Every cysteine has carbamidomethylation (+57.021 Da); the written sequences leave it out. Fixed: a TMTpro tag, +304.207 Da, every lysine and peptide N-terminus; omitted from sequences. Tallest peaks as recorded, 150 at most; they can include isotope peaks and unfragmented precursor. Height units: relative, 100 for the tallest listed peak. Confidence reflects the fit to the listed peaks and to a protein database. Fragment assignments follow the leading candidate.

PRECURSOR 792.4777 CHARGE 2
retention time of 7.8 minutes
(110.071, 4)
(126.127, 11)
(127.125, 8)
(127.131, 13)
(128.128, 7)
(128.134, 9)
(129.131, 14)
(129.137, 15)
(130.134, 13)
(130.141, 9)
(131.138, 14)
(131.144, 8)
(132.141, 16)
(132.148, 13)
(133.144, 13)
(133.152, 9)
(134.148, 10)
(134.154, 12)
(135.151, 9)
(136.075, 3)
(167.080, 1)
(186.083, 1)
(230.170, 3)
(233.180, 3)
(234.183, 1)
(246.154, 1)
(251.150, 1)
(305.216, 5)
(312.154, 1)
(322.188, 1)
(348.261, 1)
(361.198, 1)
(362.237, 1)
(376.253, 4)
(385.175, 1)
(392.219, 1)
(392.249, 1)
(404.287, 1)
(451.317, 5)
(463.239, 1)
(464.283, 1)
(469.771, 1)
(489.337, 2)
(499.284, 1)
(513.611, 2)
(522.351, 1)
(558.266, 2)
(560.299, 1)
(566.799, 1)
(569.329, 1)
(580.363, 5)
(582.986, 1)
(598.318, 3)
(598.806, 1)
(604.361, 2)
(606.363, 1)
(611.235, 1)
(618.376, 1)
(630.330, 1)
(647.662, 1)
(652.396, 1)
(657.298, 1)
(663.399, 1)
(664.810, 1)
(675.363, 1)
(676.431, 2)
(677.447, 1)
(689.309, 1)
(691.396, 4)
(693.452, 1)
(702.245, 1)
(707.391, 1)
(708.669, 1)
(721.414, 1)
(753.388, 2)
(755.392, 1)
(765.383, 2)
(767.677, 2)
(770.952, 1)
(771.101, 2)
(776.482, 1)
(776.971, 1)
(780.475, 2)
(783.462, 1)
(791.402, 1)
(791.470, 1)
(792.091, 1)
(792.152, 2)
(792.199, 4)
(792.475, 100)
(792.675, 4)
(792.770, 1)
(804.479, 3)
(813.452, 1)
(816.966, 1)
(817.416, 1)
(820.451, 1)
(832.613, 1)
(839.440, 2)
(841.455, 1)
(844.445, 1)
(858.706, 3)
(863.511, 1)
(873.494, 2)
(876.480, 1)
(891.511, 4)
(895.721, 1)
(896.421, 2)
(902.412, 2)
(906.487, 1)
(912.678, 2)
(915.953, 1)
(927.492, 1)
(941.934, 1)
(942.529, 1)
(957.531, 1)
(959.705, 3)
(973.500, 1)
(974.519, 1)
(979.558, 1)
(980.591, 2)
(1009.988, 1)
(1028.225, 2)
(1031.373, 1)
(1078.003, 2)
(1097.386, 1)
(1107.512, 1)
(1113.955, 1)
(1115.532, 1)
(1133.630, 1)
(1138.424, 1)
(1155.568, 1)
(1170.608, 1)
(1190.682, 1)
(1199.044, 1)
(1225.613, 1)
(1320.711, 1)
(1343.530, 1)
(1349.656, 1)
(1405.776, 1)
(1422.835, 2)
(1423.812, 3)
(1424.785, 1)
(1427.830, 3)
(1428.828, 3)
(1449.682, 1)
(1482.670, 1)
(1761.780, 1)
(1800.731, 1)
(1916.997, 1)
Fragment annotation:
| m/z | ion |
|---|---|
| 451.317 | y(1) |
| 580.363 | y(2) |
| 693.452 | y(3) |
| 780.475 | y(4) |
| 980.591 | y(6) |
| 376.253 | b(1) |
| 489.337 | b(2) |
| 604.361 | b(3) |
| 691.396 | b(4) |
| 804.479 | b(5) |
| 891.511 | b(6) |
| 1133.630 | b(8) |
| 676.431 | y(3)-NH3 |
| 1190.682 | y(8)-H2O |
| 873.494 | b(6)-H2O |
| 348.261 | a(1) |
| 663.399 | a(4) |
| 776.482 | a(5) |
| 863.511 | a(6) |
| 783.462 | p-H2O++ |
| 792.475 | p++ |
| 305.216 | cleaved tag |
| 126.127 | reporter ion |
| 127.125 | reporter ion |
| 127.131 | reporter ion |
| 128.128 | reporter ion |
| 128.134 | reporter ion |
| 129.131 | reporter ion |
| 129.137 | reporter ion |
| 130.134 | reporter ion |
| 130.141 | reporter ion |
| 131.138 | reporter ion |
| 131.144 | reporter ion |
| 132.141 | reporter ion |
| 132.148 | reporter ion |
| 133.144 | reporter ion |
| 133.152 | reporter ion |
| 134.148 | reporter ion |
| 134.154 | reporter ion |
| 135.151 | reporter ion |
Candidate sequences: {"AIDSLSIEK": 0.99}
Modified residues: only the fixed ones | Precursor error: -1.2 ppm | Bond coverage: 8 of 8 | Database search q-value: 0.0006 | Protein: Sarcosine dehydrogenase, mitochondrial (SARDH, Q9UL12) | Location: 767-775 | Species: Homo sapiens | Measured neutral mass: 1582.941 Da

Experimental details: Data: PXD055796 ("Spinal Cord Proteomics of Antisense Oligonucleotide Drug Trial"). Sampled organism(s): Homo sapiens. The digest was prepared with trypsin. Which instrument and fragmentation? Orbitrap Astral and HCD.